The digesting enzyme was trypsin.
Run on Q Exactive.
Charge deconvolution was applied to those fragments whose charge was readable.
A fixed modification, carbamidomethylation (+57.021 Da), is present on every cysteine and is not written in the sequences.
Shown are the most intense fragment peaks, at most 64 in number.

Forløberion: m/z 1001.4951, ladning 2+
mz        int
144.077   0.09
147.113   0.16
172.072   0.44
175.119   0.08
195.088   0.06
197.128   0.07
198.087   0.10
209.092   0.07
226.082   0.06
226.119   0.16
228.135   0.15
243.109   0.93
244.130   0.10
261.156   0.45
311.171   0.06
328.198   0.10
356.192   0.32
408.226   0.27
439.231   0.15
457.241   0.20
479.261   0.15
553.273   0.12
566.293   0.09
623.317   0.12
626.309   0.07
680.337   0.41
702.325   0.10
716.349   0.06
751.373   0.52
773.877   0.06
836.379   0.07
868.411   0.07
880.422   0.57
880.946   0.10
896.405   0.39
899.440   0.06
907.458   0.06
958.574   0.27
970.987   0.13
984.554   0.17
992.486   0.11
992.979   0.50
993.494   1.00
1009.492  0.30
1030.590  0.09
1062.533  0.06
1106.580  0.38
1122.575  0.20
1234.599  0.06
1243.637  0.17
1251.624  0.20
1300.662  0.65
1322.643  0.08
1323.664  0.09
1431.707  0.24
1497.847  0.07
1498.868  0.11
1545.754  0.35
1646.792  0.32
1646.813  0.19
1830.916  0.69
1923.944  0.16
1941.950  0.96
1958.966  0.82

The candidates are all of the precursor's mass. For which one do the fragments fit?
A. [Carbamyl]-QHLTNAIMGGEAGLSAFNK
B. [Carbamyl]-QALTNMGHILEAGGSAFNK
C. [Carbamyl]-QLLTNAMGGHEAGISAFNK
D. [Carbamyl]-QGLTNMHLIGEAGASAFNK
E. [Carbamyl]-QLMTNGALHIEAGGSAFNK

[Carbamyl]-QALTNMGHILEAGGSAFNK, choice B.

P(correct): 90%
Interpreted peaks: 147.113 is y1, 261.156 is y2, 408.226 is y3, 479.261 is y4, 566.293 is y5, 623.317 is y6, 680.337 is y7, 751.373 is y8, 880.422 is y9, 993.494 is y10, 1106.580 is y11, 1243.637 is y12, 1300.662 is y13, 1431.707 is y14, 716.349 is y14++, 1545.754 is y15, 1646.792 is y16, 1830.916 is y18, 172.072 is b1, 243.109 is b2, 356.192 is b3, 457.241 is b4, 702.325 is b6, 896.405 is b8, 1009.492 is b9, 1122.575 is b10, 1251.624 is b11, 626.309 is b11++, 1322.643 is b12, 244.130 is y2-NH3, 907.458 is y18-NH3++, 226.082 is b2-NH3, 439.231 is b4-H2O, 553.273 is b5-H2O, 1234.599 is b11-NH3, 144.077 is a1, 328.198 is a3, 868.411 is a8, 992.486 is parent-H2O++, 992.979 is parent-NH3++, 195.088 is GH internal